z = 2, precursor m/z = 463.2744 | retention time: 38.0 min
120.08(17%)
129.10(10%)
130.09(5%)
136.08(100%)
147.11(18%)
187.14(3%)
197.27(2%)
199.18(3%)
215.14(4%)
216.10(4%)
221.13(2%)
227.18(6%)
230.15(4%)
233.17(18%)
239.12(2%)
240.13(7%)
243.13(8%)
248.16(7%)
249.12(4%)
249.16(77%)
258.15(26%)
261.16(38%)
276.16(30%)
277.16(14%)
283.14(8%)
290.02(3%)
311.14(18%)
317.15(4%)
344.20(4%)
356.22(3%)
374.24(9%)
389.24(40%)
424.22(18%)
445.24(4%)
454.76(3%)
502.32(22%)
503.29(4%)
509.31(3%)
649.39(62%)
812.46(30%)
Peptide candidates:
#1 LYFLLEK: secure
Modified residues: none; Error: +2.4 ppm; Share of listed intensity explained: 92%; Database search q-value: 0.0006; Taxon: Flavobacterium johnsoniae; Neutral mass: 924.534 Da; Order taken from the database: none
Explained peaks:
- Imm-F, 120.08
- y1-H2O, 129.10
- y1-NH3, 130.09
- Imm-Y, 136.08
- y1, 147.11
- int. LL-CO, 199.18
- int. LE-CO, 215.14
- int. LL, 227.18
- int. FL-CO, 233.17
- int. LE, 243.13
- a2, 249.16
- y2-H2O, 258.15
- int. FL, 261.16
- y2, 276.16
- b2, 277.16
- int. YF-CO, 283.14
- int. YF, 311.14
- int. LLE, 356.22
- int. FLL, 374.24
- y3, 389.24
- b3, 424.22
- precursor-NH3++, 454.76
- y4, 502.32
- int. FLLE, 503.29
- y5, 649.39
- y6, 812.46

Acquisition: The sample material stems from Flavobacterium johnsoniae UW101. Conditions of this sample: strain: UW101; extract: SDS-PAGE gel bands, trypsin digest. Peptides were produced with trypsin as the protease. The peptides were measured on Orbitrap Fusion Lumos.